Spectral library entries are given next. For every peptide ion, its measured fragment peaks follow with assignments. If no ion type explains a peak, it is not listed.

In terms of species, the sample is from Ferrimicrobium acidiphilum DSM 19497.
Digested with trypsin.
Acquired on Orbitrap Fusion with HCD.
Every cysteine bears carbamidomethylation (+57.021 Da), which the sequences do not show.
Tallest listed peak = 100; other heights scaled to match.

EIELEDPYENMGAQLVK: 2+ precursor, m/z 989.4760
```
#1 mz 215.139 intens 24.3 <a2>
#2 mz 225.124 intens 14.9 <b2-H2O>
#3 mz 243.134 intens 23.4 <b2>
#4 mz 354.167 intens 25.1 <b3-H2O>
#5 mz 358.162 intens 5.8 <int. LED>
#6 mz 359.266 intens 3.5 <y3>
#7 mz 372.178 intens 34.5 <b3>
#8 mz 390.169 intens 3.9 <int. PYE>
#9 mz 457.265 intens 3.3 <a4>
#10 mz 467.252 intens 6.6 <b4-H2O>
#11 mz 485.263 intens 7.1 <b4>
#12 mz 487.203 intens 6.8 <int. ELED>
#13 mz 487.327 intens 6.0 <y4>
#14 mz 504.212 intens 3.1 <int. PYEN>
#15 mz 614.306 intens 4.2 <b5>
#16 mz 615.386 intens 12.4 <y6>
#17 mz 625.320 intens 10.2 <y11^2>
#18 mz 635.248 intens 3.5 <int. PYENM>
#19 mz 729.336 intens 3.2 <b6>
#20 mz 746.425 intens 9.3 <y7>
#21 mz 860.469 intens 16.8 <y8>
#22 mz 1152.576 intens 7.7 <y10>
#23 mz 1232.598 intens 6.7 <y11-NH3>
#24 mz 1249.628 intens 100.0 <y11>
#25 mz 1347.631 intens 3.9 <y12-NH3>
#26 mz 1364.654 intens 54.6 <y12>
#27 mz 1475.691 intens 4.5 <y13-H2O>
#28 mz 1476.685 intens 4.8 <y13-NH3>
#29 mz 1493.697 intens 27.5 <y13>
#30 mz 1606.777 intens 12.5 <y14>
#31 mz 1735.811 intens 3.1 <y15>
```
Confidence in the match: 99%

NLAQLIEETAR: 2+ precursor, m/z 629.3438
```
#1 mz 175.118 intens 3.4 <y1>
#2 mz 200.103 intens 6.6 <int. AQ>
#3 mz 200.139 intens 46.7 <a2>
#4 mz 211.109 intens 3.3 <b2-NH3>
#5 mz 228.134 intens 46.4 <b2>
#6 mz 282.144 intens 3.7 <b3-NH3>
#7 mz 299.172 intens 20.3 <b3>
#8 mz 313.185 intens 4.7 <int. LAQ>
#9 mz 347.204 intens 5.1 <y3>
#10 mz 427.230 intens 11.0 <b4>
#11 mz 471.257 intens 4.4 <y8-H2O^2>
#12 mz 476.247 intens 10.3 <y4>
#13 mz 523.287 intens 6.4 <b5-NH3>
#14 mz 540.316 intens 11.3 <b5>
#15 mz 605.290 intens 36.1 <y5>
#16 mz 653.396 intens 3.0 <b6>
#17 mz 718.375 intens 55.5 <y6>
#18 mz 831.460 intens 61.8 <y7>
#19 mz 941.508 intens 6.1 <y8-H2O>
#20 mz 942.492 intens 11.4 <y8-NH3>
#21 mz 959.517 intens 68.1 <y8>
#22 mz 995.510 intens 4.5 <b9-NH3>
#23 mz 1013.522 intens 3.2 <y9-NH3>
#24 mz 1030.556 intens 100.0 <y9>
```
Confidence in the match: 99%

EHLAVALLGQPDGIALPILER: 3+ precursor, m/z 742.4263
```
#1 mz 186.087 intens 7.7 <int. GQ>
#2 mz 213.087 intens 9.2 <int. PD>
#3 mz 270.109 intens 14.9 <int. PDG>
#4 mz 299.169 intens 7.9 <int. LGQ>
#5 mz 314.196 intens 7.8 <y5^2>
#6 mz 383.193 intens 8.3 <int. PDGI>
#7 mz 424.255 intens 8.4 <b8^2>
#8 mz 550.298 intens 13.0 <b5>
#9 mz 597.346 intens 47.3 <y11^2>
#10 mz 621.337 intens 31.3 <b6>
#11 mz 627.383 intens 74.7 <y5>
#12 mz 651.344 intens 8.1 <b13^2>
#13 mz 734.419 intens 71.1 <b7>
#14 mz 740.465 intens 30.1 <y6>
#15 mz 811.504 intens 100.0 <y7>
#16 mz 847.503 intens 44.8 <b8>
#17 mz 904.525 intens 16.6 <b9>
#18 mz 924.583 intens 9.6 <y8>
#19 mz 981.609 intens 24.0 <y9>
#20 mz 1032.582 intens 40.2 <b10>
#21 mz 1096.629 intens 11.8 <y10>
#22 mz 1193.687 intens 87.2 <y11>
#23 mz 1301.684 intens 6.8 <b13>
```
Confidence in the match: 98%

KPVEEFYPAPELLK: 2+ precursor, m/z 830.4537
```
#1 mz 226.156 intens 11.8 <b2>
#2 mz 227.102 intens 11.4 <int. PE>
#3 mz 260.195 intens 11.8 <y2>
#4 mz 454.262 intens 11.4 <b4>
#5 mz 583.308 intens 16.9 <b5>
#6 mz 599.381 intens 21.2 <y5>
#7 mz 644.310 intens 12.1 <b11^2>
#8 mz 730.384 intens 13.1 <b6>
#9 mz 766.398 intens 13.9 <y13^2>
#10 mz 767.461 intens 32.8 <y7>
#11 mz 821.440 intens 36.6 <precursor-H2O^2>
#12 mz 821.946 intens 100.0 <precursor-NH3^2>
#13 mz 893.439 intens 26.4 <b7>
#14 mz 930.533 intens 24.2 <y8>
#15 mz 1077.578 intens 16.3 <y9>
#16 mz 1335.686 intens 17.5 <y11>
#17 mz 1400.706 intens 18.9 <b12>
#18 mz 1531.804 intens 13.9 <y13>
```
Confidence in the match: 99%

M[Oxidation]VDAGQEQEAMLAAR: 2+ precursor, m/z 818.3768
```
#1 mz 219.117 intens 75.3 <a2>
#2 mz 246.156 intens 21.7 <y2>
#3 mz 247.110 intens 24.7 <b2>
#4 mz 317.194 intens 41.7 <y3>
#5 mz 362.136 intens 41.4 <b3>
#6 mz 430.277 intens 24.0 <y4>
#7 mz 433.173 intens 22.4 <b4>
#8 mz 561.324 intens 16.4 <y5>
#9 mz 632.358 intens 28.5 <y6>
#10 mz 761.400 intens 23.4 <y7>
#11 mz 889.458 intens 39.4 <y8>
#12 mz 1018.504 intens 78.7 <y9>
#13 mz 1146.557 intens 22.2 <y10>
#14 mz 1203.584 intens 100.0 <y11>
#15 mz 1274.612 intens 41.3 <y12>
#16 mz 1275.623 intens 47.4 <y12 isotope>
#17 mz 1389.643 intens 95.6 <y13>
```
Confidence in the match: 99%